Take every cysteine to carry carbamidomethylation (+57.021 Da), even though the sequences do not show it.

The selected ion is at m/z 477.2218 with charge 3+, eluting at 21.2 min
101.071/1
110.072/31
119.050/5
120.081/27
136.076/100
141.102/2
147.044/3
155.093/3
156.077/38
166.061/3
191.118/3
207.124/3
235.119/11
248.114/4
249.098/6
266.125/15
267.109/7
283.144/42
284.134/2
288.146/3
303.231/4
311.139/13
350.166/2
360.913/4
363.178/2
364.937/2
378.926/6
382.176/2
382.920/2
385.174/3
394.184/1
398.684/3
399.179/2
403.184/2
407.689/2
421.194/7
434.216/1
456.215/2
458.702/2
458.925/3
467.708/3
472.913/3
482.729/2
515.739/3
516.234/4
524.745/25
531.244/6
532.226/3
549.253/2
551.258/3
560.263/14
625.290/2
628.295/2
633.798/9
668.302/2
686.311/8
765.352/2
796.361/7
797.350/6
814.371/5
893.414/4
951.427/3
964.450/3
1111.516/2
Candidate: AAGAGFYDYPANGR
Probability correct: 0.60
Measured neutral mass: 1428.644 Da
Assigned peaks: 120.081 -> imm. F; 136.076 -> imm. Y

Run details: Protease used: trypsin. The experiment used Q Exactive HF as its mass spectrometer.